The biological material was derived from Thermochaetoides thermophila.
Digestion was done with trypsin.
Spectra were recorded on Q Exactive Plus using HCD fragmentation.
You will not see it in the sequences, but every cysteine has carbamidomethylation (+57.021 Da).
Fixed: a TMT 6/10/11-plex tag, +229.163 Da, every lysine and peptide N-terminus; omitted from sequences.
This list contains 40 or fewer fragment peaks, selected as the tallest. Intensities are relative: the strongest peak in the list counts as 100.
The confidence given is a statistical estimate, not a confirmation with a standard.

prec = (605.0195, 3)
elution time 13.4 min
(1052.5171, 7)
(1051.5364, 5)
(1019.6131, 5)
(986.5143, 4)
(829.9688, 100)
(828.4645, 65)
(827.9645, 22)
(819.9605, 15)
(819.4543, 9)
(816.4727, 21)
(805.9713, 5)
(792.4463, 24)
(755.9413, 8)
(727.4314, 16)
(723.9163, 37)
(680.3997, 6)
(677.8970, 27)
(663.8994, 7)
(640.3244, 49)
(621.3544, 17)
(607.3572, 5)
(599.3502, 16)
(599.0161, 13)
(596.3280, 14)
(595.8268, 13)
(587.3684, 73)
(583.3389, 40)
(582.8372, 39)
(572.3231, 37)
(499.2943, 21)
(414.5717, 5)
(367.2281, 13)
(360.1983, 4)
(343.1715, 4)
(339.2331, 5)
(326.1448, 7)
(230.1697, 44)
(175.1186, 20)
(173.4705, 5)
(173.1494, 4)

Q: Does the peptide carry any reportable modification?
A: The answer is no.

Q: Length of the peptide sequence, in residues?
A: It contains 12 residues.

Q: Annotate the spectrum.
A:
ion	m/z
y1	175.1186
y3	360.1983
y7	816.4727
y8²⁺	587.3684
y10²⁺	680.3997
y11²⁺	723.9163
b1	367.2281
b4	640.3244
b5²⁺	499.2943
b7²⁺	621.3544
b8²⁺	677.8970
b9²⁺	727.4314
b10²⁺	755.9413
y3-NH3	343.1715
a1	339.2331
parent-H2O³⁺	599.0161
parent-NH3³⁺	599.3502
cleaved tag	230.1697

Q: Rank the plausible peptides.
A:
- HSADKPFLVGQR, confident

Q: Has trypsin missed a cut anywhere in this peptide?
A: No.

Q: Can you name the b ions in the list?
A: b1, b4, b5, b7, b8, b9 and b10.